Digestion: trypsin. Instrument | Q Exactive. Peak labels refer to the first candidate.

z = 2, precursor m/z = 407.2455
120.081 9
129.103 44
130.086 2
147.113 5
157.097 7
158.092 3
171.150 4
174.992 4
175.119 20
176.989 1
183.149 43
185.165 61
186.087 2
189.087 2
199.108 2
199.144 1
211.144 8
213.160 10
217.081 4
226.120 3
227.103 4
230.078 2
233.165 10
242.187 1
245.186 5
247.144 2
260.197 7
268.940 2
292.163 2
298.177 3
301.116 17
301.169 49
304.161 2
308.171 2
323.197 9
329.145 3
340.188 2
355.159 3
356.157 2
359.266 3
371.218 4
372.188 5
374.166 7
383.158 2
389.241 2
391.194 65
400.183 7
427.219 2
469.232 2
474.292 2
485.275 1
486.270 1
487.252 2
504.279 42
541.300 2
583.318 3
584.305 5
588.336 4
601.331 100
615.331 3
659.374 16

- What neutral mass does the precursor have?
  812.476 Da; that is (m/z − 1.00728) times 2.

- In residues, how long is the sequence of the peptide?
  Its length is 7 residues.

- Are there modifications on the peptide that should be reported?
  No modification to report.

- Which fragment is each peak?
  * 158.09 = y1-NH3
* 175.12 = y1
* 183.15 = internal-IP-CO
* 185.17 = a2
* 189.09 = internal-SE-CO
* 211.14 = internal-IP
* 213.16 = b2
* 217.08 = internal-SE
* 292.16 = y5-H2O 2+
* 298.18 = internal-PIS
* 301.17 = y5 2+
* 304.16 = y2
* 374.17 = y3-NH3
* 391.19 = y3
* 427.22 = internal-PISE
* 486.27 = y4-H2O
* 487.25 = y4-NH3
* 504.28 = y4
* 583.32 = y5-H2O
* 584.31 = y5-NH3
* 601.33 = y5

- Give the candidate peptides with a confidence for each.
  * VIPISER: almost certain

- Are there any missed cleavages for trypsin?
  Missed sites: 0.

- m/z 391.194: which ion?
  The signal at m/z 391.194 corresponds to y3, namely the last 3 residues (SER), charge 1+.